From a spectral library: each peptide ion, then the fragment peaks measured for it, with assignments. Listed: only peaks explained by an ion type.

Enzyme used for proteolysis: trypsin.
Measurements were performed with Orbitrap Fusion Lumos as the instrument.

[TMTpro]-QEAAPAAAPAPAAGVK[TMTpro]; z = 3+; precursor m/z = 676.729
* 141.102[15] internal-AP-CO
* 169.096[26] internal-AP
* 240.134[34] internal-AAP
* 297.155[8] internal-PAAG
* 305.214[8] intact tag
* 311.171[9] internal-AAPA
* 337.186[5] internal-APAP
* 408.224[4] internal-PAAAP
* 423.771[37] y6++
* 433.272[10] b1+
* 451.319[46] y1+
* 507.819[3] y8++
* 550.387[16] y2+
* 562.313[8] b2+
* 607.408[43] y3+
* 633.351[31] b3+
* 678.445[32] y4+
* 686.376[8] b4-H2O+
* 704.388[100] b4+
* 749.484[16] y5+
* 846.535[38] y6+
* 872.480[14] b6+
* 943.517[21] b7+
* 1182.644[8] b10+
How sure: firm, 99%

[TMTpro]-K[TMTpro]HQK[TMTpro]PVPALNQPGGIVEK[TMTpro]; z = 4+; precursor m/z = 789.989
* 212.103[25] internal-PGG
* 325.188[17] internal-PGGI
* 451.320[74] y1+
* 478.984[24] b4+++
* 502.306[41] y7++
* 544.359[29] b6+++
* 580.362[70] y2+
* 600.387[33] b8+++
* 600.722[51] b8+++ isotope
* 638.086[19] b9+++
* 676.097[38] b10+++
* 679.429[100] y3+
* 709.450[20] b4-NH3++
* 717.970[32] b4++
* 718.783[79] b11+++
* 816.032[69] b6++
* 849.539[22] y5+
* 900.083[25] b8++
* 1003.612[55] y7+
* 1013.640[34] b10++
* 1077.666[30] b11++
How sure: firm, 99%

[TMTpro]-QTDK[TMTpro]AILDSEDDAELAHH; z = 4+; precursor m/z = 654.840
* 110.071[5] imm(H)
* 156.077[6] y1+
* 199.071[1] internal-TD-H2O
* 203.066[1] internal-DS
* 209.104[1] internal-AH
* 217.082[3] internal-TD
* 229.118[2] internal-LD
* 275.125[10] y2-H2O+
* 293.136[5] y2+
* 294.648[1] y5-H2O++
* 305.215[4] intact tag
* 314.098[2] internal-DSE-H2O
* 322.187[2] internal-LAH
* 332.109[2] internal-DSE
* 364.172[5] y3+
* 431.142[2] internal-EDDA
* 433.273[7] b1+
* 447.136[1] internal-DSED
* 451.230[2] internal-ELAH
* 477.257[6] y4+
* 534.318[2] b2+
* 541.329[47] b4++
* 567.842[2] b5-H2O++
* 576.847[100] b5++
* 606.298[6] y5+
* 633.389[41] b6++
* 649.345[5] b3+
* 677.335[7] y6+
* 689.932[11] b7++
* 747.445[12] b8++
* 781.955[3] b9-H2O++
* 790.960[4] b9++
* 792.361[5] y7+
* 855.488[1] b10++
* 889.381[1] y8-H2O+
* 907.389[9] y8+
* 913.000[2] b11++
* 970.510[2] b12++
* 1018.422[2] y9-H2O+
* 1036.432[2] y9+
* 1123.465[3] y10+
* 1220.480[1] y11-H2O+
* 1238.489[4] y11+
* 1351.584[3] y12+
How sure: firm, 99%